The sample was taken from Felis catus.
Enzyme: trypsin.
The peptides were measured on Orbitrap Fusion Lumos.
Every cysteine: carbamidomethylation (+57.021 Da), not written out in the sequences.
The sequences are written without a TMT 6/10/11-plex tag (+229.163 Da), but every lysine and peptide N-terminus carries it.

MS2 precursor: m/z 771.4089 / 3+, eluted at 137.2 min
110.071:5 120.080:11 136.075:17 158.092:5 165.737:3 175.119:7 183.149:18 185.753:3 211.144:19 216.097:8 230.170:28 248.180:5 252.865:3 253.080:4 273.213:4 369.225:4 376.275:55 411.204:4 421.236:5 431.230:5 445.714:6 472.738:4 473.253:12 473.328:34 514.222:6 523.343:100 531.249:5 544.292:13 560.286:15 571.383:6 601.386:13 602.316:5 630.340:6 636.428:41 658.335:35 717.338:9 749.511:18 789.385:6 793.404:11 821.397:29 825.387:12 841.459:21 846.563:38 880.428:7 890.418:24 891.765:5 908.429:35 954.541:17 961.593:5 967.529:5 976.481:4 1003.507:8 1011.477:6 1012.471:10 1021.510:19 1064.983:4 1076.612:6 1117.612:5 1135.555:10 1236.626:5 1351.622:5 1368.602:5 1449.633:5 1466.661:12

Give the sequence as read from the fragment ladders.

The neutral mass of the precursor (m/z 771.4089, 3+) is 2311.205 Da.

With water plus a proton (19.018) as the starting point, the y ladder from the C-terminus reads:
y1 376.275: +357.257 = K(+229.16)
y2 523.343: +147.068 = F
y3 636.428: +113.085 = L/I
y4 749.511: +113.083 = L/I
y5 846.563: +97.052 = P
y6 961.593: +115.030 = D
y7 1076.612: +115.019 = D
Intact peptide (MH+) less the final y ion: 1235.60 = unidentified residues

b series from the N-terminal end, starting value H+ (1.007):
b2 473.253: +472.246 = a gap (could be D + Q, or E + N, or G + W, after taking off the terminal +229.16, in either order)
b3 544.292: +71.039 = A
b4 658.335: +114.043 = N
b5 821.397: +163.062 = Y
b6 908.429: +87.032 = S
b7 1021.510: +113.081 = L/I
b8 1135.555: +114.045 = N
b10 1351.622: +216.067 = a gap (could be D + T, or E + S, in either order)
b11 1466.661: +115.039 = D

Joining the ladders at b 1135.555 and y 1076.612: 101.05 = T

These steps get as far as <472.246>ANYSLNTDDPLLFK, leaving the gaps open. Mass does not tell L from I, so L stands for either.

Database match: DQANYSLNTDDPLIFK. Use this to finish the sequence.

[TMT6plex]-DQ weighs 472.248, for the gap of 472.246.
Calculated mass 2311.210 Da; observed 2311.205 Da.

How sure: 99%
Ion assignments:
- 120.080: F immonium
- 136.075: Y immonium
- 183.149: internal-PL-CO
- 211.144: internal-PL
- 216.097: internal-NT
- 230.170: intact tag
- 376.275: y1
- 473.253: b2
- 523.343: y2
- 544.292: b3
- 630.340: a4
- 636.428: y3
- 658.335: b4
- 749.511: y4
- 793.404: a5
- 821.397: b5
- 846.563: y5
- 890.418: b6-H2O
- 908.429: b6
- 961.593: y6
- 1003.507: b7-H2O
- 1021.510: b7
- 1076.612: y7
- 1135.555: b8
- 1351.622: b10
- 1449.633: b11-NH3
- 1466.661: b11
Another precursor seems to contribute: AWDDFFPGSDR (2+), giving y1 175.119, y5 531.249, b3 602.316, b4 717.338, y7 825.387, b6 1011.477